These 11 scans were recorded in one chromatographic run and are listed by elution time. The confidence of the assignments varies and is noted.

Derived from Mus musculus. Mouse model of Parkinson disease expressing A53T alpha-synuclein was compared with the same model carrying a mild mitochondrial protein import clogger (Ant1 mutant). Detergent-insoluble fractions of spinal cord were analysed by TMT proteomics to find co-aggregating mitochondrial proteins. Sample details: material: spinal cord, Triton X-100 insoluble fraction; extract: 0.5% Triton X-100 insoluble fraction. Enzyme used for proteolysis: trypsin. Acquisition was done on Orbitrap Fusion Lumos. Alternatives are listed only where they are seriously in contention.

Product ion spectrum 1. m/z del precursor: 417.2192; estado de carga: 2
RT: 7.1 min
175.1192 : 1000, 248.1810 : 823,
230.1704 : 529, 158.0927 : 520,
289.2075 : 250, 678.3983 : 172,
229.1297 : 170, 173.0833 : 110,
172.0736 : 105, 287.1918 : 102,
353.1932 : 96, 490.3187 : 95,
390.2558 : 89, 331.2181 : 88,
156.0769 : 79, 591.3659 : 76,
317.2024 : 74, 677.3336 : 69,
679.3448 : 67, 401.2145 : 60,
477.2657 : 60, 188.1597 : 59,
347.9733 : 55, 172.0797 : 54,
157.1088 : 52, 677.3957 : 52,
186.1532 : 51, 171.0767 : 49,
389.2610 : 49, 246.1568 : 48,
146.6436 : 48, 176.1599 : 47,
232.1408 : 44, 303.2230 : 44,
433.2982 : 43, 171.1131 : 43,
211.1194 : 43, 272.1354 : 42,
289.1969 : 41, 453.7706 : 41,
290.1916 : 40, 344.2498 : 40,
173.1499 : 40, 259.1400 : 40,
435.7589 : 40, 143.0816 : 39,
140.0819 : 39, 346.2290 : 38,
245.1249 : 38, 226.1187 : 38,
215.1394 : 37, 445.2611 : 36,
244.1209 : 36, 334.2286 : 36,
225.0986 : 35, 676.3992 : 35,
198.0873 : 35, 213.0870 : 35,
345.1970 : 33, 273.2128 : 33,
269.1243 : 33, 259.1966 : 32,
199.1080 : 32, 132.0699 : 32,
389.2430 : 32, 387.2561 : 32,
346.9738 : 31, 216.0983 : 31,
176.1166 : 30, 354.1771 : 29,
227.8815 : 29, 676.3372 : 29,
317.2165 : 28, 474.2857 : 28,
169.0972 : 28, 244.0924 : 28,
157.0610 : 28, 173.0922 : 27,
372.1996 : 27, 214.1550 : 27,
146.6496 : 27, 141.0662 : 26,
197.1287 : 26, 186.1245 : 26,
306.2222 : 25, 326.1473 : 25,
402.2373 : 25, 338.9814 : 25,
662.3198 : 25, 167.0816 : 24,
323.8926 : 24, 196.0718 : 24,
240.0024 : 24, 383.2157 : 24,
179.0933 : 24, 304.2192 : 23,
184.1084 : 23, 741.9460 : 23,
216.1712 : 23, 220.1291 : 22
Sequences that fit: unidentified

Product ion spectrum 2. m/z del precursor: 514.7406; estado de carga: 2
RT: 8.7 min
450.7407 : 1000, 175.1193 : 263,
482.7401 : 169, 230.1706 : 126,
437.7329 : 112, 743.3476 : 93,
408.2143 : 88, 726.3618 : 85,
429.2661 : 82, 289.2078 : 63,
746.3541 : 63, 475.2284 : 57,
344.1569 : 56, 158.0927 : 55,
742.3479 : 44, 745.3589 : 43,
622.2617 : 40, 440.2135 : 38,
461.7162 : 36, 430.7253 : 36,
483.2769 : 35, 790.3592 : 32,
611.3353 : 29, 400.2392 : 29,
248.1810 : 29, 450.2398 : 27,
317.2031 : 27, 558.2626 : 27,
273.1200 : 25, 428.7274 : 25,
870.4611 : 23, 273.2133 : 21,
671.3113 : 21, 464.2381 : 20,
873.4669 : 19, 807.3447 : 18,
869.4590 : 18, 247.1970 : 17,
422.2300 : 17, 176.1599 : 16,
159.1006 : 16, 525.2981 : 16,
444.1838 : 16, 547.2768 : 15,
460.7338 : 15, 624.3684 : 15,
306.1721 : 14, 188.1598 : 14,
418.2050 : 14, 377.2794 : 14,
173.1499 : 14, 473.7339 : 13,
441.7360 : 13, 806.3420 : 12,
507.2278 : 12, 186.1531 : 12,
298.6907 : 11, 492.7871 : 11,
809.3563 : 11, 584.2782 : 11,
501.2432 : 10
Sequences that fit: no peptide assigned

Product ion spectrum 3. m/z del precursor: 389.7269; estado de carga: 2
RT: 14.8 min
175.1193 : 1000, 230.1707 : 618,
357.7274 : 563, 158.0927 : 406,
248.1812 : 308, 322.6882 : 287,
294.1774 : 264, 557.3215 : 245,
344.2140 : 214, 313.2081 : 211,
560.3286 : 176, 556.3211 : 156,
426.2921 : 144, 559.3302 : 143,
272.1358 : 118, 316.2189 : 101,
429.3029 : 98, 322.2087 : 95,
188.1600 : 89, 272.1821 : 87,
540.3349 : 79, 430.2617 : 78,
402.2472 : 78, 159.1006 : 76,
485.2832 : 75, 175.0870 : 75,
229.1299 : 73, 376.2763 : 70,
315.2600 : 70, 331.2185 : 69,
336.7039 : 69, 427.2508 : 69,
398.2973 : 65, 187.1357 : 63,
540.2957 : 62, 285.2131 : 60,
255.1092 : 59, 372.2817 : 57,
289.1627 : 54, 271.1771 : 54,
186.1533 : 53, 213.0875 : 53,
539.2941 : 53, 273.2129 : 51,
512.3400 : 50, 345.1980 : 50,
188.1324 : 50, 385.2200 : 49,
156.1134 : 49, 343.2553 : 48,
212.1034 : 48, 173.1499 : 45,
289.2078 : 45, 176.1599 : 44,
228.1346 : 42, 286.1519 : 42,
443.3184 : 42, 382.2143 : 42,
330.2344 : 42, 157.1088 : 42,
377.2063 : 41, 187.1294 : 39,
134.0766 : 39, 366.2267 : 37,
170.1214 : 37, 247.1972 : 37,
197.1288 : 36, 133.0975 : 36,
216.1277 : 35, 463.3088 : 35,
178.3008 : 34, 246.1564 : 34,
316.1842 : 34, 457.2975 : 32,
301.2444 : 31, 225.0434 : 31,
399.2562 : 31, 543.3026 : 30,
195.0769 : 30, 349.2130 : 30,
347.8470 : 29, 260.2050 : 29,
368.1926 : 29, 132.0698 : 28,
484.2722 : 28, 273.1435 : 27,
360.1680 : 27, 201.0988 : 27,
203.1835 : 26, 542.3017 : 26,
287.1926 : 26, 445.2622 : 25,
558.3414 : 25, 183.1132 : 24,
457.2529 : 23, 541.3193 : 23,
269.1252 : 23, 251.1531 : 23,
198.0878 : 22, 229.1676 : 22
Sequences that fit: unidentified

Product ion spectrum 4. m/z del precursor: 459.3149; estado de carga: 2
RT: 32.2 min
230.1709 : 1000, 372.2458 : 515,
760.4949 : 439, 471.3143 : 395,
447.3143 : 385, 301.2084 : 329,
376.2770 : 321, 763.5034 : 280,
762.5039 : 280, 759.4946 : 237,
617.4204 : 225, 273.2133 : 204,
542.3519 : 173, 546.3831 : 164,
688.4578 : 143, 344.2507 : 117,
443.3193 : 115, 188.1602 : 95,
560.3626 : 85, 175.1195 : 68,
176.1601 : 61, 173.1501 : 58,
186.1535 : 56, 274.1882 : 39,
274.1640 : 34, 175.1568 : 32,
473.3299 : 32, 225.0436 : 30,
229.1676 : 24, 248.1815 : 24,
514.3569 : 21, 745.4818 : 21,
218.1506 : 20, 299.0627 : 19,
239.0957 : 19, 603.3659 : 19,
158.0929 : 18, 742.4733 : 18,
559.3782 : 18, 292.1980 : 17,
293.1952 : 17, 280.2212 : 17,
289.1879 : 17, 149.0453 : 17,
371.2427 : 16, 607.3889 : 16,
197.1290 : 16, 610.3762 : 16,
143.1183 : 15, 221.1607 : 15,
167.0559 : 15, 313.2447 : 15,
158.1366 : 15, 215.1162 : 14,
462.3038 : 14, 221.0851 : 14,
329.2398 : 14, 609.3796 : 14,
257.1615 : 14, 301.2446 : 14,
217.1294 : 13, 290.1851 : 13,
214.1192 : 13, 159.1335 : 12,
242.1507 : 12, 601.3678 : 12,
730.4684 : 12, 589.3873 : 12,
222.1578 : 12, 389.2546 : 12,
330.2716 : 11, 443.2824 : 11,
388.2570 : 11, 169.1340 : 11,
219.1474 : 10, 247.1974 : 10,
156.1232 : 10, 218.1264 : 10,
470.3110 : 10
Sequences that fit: not identified

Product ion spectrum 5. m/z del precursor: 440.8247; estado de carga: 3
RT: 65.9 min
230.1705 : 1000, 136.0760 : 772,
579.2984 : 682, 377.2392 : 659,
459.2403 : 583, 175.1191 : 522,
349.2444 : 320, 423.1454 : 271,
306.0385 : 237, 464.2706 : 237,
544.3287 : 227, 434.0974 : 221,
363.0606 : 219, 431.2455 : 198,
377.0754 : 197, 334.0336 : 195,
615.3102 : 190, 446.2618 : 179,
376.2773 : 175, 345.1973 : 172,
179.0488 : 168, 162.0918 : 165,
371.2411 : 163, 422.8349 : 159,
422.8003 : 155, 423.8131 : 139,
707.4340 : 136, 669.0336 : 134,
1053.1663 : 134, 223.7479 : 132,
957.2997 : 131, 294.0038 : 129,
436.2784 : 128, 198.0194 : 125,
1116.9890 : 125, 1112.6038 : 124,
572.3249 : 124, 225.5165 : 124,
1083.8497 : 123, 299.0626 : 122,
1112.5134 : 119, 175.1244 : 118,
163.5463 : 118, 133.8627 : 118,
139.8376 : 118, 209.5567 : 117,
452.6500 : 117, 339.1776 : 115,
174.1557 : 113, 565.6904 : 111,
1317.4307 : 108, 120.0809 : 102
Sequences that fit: no reliable match

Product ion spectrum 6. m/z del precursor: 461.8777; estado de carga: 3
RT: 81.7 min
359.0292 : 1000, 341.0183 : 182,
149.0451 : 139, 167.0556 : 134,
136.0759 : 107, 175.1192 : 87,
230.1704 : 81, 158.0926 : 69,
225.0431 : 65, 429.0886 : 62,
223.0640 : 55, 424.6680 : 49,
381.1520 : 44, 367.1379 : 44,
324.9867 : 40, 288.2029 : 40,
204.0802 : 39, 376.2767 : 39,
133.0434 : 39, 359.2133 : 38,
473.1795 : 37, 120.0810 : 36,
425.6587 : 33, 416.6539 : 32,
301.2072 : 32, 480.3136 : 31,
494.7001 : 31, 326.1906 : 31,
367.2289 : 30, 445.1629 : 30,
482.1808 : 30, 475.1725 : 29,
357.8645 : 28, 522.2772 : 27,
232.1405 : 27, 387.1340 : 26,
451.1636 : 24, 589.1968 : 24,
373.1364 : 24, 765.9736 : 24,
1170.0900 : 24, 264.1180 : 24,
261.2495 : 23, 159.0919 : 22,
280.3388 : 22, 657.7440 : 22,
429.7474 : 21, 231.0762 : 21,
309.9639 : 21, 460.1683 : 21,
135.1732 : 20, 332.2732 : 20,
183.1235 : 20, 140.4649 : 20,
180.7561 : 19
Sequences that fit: unidentified

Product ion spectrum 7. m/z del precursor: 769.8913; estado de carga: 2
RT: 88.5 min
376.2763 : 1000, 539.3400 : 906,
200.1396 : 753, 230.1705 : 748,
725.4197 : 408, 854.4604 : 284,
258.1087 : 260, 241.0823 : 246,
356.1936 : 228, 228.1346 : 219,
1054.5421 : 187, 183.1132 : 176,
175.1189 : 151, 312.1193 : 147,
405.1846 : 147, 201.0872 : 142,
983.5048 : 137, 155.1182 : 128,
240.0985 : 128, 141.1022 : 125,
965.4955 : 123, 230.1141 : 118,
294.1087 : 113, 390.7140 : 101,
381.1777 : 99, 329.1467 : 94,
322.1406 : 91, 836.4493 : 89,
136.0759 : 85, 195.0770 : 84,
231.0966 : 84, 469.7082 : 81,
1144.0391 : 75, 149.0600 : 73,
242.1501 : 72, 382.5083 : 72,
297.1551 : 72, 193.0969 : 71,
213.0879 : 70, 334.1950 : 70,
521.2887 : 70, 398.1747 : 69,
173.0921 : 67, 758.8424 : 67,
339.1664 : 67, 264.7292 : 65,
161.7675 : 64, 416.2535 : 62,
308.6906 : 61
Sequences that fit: unknown

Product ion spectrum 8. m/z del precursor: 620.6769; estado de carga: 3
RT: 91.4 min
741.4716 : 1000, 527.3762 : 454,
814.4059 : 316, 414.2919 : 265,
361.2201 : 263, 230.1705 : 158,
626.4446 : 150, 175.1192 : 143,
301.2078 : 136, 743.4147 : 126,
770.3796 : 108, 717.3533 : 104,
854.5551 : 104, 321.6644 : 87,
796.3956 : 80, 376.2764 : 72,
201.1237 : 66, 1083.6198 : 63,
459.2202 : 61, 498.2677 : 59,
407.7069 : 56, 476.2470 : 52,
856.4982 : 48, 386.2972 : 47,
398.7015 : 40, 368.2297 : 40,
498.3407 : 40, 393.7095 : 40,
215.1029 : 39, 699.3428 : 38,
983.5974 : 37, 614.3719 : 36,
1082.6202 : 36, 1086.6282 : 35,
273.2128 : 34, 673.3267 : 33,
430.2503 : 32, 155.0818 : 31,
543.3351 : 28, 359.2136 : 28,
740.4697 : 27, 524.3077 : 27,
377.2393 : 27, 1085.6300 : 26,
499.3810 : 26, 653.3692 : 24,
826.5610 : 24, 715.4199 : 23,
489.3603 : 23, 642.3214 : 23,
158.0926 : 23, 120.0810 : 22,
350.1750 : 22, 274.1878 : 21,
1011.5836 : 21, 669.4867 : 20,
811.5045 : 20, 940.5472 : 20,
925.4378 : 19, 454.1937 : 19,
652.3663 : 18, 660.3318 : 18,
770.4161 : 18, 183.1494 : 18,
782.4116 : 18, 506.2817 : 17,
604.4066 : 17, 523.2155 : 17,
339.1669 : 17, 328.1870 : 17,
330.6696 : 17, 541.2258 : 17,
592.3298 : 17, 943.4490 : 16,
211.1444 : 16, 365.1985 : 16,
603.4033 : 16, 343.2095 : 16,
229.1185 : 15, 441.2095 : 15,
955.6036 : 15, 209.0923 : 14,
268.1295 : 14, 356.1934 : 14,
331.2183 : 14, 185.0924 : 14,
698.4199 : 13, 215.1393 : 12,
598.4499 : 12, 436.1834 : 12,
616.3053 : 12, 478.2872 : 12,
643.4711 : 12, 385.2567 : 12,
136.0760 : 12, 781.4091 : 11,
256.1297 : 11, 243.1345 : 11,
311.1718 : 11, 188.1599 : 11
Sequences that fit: no confident match
Some peaks fit a peptide that may have been co-isolated: (+229.16)-AELAELPLR, 2+, precursor 620.88. Ions: y1 (175.1192), y3 (385.2567), b2 (430.2503), y4 (498.3407), b3 (543.3351), b4 (614.3719), y6 (698.4199), b5 (743.4147), y7 (811.5045), b6 (856.4982), y8 (940.5472)

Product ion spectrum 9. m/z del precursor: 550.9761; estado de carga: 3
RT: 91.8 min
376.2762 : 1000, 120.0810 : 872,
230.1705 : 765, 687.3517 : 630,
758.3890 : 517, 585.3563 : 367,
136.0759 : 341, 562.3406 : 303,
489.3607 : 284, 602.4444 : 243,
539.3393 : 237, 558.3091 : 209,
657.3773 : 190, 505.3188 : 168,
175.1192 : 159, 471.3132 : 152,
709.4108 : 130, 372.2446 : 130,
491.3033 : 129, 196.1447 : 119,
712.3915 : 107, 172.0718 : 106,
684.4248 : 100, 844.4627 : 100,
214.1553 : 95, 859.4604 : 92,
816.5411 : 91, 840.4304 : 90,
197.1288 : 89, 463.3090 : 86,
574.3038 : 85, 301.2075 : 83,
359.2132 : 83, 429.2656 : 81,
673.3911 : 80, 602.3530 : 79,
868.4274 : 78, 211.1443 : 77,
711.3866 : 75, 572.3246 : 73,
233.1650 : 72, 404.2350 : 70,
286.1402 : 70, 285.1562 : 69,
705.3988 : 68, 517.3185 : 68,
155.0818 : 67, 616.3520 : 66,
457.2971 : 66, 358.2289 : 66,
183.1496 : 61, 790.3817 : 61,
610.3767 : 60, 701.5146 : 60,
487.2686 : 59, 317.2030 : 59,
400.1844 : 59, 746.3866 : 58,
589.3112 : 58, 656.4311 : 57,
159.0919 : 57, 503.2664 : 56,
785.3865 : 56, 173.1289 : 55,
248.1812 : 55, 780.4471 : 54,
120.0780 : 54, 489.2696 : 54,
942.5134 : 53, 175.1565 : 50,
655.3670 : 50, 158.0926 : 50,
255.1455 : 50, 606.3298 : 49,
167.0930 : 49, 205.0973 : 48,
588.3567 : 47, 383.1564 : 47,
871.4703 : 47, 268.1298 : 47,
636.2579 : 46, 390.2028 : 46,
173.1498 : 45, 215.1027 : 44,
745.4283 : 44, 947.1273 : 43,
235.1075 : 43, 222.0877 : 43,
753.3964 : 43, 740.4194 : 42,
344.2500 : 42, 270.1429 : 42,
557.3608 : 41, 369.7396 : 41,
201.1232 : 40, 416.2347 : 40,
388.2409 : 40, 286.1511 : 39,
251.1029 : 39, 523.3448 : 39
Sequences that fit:
1) (+229.16)-GAVDDAIAFGEK(+229.16) - 98%
Matched intensity: 41%
Cleavages seen: 10 of 11
Source protein: Inactive tyrosine-protein kinase PEAK1 (Peak1, Q69Z38)
Fragment annotation: y1 +K(+229.16) (376.2762), y2 +E (505.3188), y3 +G (562.3406), y4 +F (709.4108), y5 +A (780.4471), b2 +(+229.16)-GA (358.2289), b3 +V (457.2971), b4 +D (572.3246), b5 +D (687.3517), b6 +A (758.3890), b7 +I (871.4703), b8 +A (942.5134), internal-AVD (286.1402), F immonium (120.0810), cleaved tag (230.1705)

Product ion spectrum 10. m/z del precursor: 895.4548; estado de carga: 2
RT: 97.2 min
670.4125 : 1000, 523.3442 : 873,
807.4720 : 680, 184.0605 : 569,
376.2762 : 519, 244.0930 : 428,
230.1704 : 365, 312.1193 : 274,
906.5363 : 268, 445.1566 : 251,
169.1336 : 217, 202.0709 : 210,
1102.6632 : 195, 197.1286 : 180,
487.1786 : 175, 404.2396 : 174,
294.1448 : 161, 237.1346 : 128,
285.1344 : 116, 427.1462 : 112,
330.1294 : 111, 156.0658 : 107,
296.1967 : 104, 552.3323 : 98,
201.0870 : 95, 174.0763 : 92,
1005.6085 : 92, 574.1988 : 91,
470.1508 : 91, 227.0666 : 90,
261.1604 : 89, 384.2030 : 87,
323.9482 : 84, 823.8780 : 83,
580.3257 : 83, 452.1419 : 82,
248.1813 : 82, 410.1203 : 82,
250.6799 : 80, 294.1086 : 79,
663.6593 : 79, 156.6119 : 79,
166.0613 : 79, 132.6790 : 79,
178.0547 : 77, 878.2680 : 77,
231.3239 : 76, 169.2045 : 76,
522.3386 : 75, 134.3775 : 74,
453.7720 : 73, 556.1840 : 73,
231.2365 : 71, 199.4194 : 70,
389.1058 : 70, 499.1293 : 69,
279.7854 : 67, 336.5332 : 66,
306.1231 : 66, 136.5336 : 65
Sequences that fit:
1) (+42.01)-GEHSPDDNIIFFK(+229.16) - 35%
Fragment annotation: y1 +K(+229.16) (376.2762), y2 +F (523.3442), y3 +F (670.4125), a2 (201.0870), cleaved tag (230.1704)

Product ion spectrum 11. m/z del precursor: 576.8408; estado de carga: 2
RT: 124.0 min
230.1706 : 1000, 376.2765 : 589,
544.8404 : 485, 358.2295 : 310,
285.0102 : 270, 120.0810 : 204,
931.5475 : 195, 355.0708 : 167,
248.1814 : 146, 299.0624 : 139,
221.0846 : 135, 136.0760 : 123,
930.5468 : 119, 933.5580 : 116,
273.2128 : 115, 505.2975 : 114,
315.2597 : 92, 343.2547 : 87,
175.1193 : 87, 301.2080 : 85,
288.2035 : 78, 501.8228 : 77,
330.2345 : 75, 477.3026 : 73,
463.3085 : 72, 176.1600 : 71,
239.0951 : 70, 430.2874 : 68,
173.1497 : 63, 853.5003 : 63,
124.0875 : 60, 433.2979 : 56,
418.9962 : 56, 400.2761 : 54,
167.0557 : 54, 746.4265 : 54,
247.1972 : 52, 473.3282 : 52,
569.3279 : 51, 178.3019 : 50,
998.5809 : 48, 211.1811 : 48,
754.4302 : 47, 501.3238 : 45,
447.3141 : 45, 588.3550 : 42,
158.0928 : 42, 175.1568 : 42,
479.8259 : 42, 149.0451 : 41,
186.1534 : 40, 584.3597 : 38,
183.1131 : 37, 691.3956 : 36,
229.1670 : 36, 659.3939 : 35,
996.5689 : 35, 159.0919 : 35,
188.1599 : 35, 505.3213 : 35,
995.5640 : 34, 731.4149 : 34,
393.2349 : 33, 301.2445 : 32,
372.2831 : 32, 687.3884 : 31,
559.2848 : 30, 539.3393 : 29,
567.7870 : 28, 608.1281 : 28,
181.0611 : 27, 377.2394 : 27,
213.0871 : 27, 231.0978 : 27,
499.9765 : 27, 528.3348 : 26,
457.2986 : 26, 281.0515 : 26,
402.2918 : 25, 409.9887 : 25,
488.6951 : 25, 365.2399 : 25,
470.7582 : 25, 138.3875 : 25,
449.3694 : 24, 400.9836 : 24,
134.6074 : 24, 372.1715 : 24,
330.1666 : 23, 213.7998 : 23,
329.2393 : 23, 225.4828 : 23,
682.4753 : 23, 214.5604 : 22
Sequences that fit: unidentified